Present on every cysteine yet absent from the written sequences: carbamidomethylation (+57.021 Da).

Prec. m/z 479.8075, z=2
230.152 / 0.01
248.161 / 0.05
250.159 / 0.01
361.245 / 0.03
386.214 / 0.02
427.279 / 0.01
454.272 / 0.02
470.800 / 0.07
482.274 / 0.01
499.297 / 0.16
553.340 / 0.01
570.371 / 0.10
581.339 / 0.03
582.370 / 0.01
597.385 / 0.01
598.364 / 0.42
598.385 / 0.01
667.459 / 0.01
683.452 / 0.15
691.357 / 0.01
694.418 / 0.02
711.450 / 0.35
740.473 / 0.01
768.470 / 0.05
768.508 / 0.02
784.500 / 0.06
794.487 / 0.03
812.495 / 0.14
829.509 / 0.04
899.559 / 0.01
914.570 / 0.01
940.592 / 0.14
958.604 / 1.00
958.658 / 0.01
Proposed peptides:
* RQTLVLTK (firm)
Chemical formula: C42H79N13O12 | Calculated mass: 957.5971 Da | Intensity explained: 87% | Source protein: Large ribosomal subunit protein uL4 (rplD, B8H4D5) | Residues: 189-196 | Protein's organism: Caulobacter vibrioides
Peak annotations: 230.152 [y_2-H2O] | 248.161 [y_2] | 361.245 [y_3] | 386.214 [b_3] | 470.800 [precursor-H2O^2] | 482.274 [b_4-NH3] | 499.297 [b_4] | 570.371 [a_5] | 581.339 [b_5-NH3] | 598.364 [b_5] | 683.452 [a_6] | 694.418 [b_6-NH3] | 711.450 [b_6] | 784.500 [y_7-H2O] | 794.487 [b_7-H2O] | 812.495 [b_7] | 958.604 [precursor]

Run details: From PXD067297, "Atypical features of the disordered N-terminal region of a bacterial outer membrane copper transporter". The biological source of the sample is Caulobacter vibrioides NA1000. Recorded for this sample: strain: NA1000; medium: PYE. Proteolysis was carried out with trypsin. Spectrometer: timsTOF Pro.